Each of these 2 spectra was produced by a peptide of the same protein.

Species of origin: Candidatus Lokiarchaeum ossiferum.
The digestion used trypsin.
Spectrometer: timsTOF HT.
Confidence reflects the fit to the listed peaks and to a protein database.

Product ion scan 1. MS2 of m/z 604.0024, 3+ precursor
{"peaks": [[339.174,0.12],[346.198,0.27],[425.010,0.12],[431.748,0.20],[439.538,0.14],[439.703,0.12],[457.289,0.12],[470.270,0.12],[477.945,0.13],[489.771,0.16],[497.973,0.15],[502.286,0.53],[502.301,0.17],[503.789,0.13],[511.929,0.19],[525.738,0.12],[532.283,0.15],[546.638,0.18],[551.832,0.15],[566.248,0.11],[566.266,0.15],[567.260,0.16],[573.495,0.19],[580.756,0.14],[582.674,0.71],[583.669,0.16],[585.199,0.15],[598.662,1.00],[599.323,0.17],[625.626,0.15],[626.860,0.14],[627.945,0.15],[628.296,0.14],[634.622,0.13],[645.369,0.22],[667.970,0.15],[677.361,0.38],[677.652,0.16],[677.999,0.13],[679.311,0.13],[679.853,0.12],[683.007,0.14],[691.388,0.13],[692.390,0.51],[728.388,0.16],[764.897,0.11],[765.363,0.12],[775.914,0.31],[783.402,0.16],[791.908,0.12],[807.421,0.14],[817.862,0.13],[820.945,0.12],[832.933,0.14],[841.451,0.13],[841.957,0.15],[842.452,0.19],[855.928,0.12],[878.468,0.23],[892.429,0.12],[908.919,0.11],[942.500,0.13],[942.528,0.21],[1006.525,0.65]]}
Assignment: KVQTPHLGAAVM(ox)TEAIK
Reliability: 0.99
Fragment annotation: 346.20: b6²⁺, 502.29: b10²⁺, 551.83: b11²⁺, 677.36: y13²⁺, 691.39: b6, 775.91: b15²⁺, 783.40: y15-NH3²⁺, 791.91: y15²⁺, 807.42: y7, 832.93: y16-NH3²⁺, 841.45: y16²⁺, 841.96: y16²⁺+i, 842.45: y16²⁺+2i, 878.47: y8, 942.53: y10-CH4SO, 1006.53: y10

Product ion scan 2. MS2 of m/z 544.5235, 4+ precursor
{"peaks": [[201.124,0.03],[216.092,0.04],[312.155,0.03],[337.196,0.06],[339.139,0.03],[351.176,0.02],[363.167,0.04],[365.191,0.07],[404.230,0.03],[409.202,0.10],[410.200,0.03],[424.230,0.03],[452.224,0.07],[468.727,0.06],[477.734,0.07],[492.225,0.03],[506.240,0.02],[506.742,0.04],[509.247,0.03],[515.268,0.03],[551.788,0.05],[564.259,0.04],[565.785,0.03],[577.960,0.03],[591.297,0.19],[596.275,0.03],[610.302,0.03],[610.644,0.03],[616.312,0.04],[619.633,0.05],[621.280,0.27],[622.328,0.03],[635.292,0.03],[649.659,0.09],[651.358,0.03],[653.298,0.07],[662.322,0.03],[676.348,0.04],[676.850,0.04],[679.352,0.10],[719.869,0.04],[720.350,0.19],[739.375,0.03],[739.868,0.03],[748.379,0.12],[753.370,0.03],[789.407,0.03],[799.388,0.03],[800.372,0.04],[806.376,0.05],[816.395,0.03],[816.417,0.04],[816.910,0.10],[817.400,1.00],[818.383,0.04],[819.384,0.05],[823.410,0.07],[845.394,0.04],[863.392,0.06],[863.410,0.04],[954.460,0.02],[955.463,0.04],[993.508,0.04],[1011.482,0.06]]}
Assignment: EVTNVHGSGIGLGHPVGC(cam)TGAR
Reliability: 0.99
Fragment annotation: 201.12: a2, 312.16: b3-H2O, 351.18: internal NVH, 365.19: internal GLGH, 404.23: y4, 409.20: y8²⁺, 452.22: internal TNVH, 468.73: y9-H2O²⁺, 477.73: y9²⁺, 506.24: y10²⁺, 564.26: y5, 577.96: y18³⁺, 591.30: y12²⁺, 621.28: y6, 649.66: y20³⁺, 662.32: b6-H2O, 676.35: y14²⁺, 676.85: y14²⁺+i, 719.87: y15²⁺, 720.35: y7, 739.38: y16-H2O²⁺, 739.87: y16-NH3²⁺, 748.38: y16²⁺, 799.39: y8-H2O, 800.37: y8-NH3, 806.38: b8-H2O, 816.91: y17²⁺, 817.40: y8, 863.39: b9-H2O, 954.46: y9, 1011.48: y10

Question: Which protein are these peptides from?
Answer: 3-ketoacyl-CoA thiolase (NEF87_001581, A0ABY6HP46).

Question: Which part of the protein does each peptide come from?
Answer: KVQTPHLGAAVMTEAIK (92-108), EVTNVHGSGIGLGHPVGCTGAR (421-442).

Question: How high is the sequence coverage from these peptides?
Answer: 39 of 478 residues covered (8%).